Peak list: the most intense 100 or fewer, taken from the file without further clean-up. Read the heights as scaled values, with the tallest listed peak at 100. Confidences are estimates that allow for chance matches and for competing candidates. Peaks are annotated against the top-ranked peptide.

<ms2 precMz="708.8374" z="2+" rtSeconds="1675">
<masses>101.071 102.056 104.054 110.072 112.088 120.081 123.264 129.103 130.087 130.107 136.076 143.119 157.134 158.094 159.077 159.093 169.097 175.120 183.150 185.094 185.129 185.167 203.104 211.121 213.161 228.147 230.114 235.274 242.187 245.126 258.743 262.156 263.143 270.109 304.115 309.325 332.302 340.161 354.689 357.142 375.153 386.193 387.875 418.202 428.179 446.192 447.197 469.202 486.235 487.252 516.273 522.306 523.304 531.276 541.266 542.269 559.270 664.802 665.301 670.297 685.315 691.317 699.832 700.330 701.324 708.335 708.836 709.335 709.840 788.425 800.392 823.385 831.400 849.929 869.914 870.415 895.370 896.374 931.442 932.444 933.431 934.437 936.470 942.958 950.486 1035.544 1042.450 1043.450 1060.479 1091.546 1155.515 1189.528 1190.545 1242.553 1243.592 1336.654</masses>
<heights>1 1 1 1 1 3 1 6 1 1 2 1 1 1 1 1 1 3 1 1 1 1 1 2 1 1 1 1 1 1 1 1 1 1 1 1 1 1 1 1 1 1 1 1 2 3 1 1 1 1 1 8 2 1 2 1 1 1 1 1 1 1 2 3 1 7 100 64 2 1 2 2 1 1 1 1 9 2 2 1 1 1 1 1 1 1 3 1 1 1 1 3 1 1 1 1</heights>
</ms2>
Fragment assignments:
102.056	imm. E
104.054	imm. M
112.088	imm. R-NH3
120.081	imm. F
136.076	imm. Y
158.094	y1-NH3
175.120	y1
211.121	b2-NH3
228.147	b2
245.126	y2-NH3
262.156	y2
340.161	b3-NH3
469.202	b4-NH3
486.235	b4
522.306	y4
664.802	y10-NH3(2+)
665.301	y10-NH3(2+) iso1
699.832	precursor-H2O(2+)
700.330	precursor-NH3(2+)
708.836	precursor(2+)
709.335	precursor(2+) iso1
709.840	precursor(2+) iso2
800.392	y6
895.370	b7
896.374	b7 iso1
931.442	y7
932.444	y7 iso1
1042.450	b8
1043.450	b8 iso1
1060.479	y8
1155.515	b9
1189.528	y9
1242.553	b10
Leading candidate: AREEMYDFLSR
Estimated confidence: 0.99
Share of listed intensity explained: 77%
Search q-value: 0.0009
Source protein: Isoleucine--tRNA ligase (ileS, A0A1M6CHS0)
Position in protein: 839-849
Precursor neutral mass: 1415.660 Da
Peptide ends: one end was not made by the enzyme

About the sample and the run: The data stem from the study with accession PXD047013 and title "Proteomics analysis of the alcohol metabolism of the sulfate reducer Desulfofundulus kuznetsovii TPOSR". Biological source: Desulfofundulus sp. TPOSR. Recorded for this sample: strain: TPOSR (DSM 110707); genome: GCF_011393055.1; material: cells; treatment: methanol (20 mM) as electron donor; time: mid-exponential phase. The digestion used trypsin. Spectra from Orbitrap Exploris 480, fragmentation method HCD.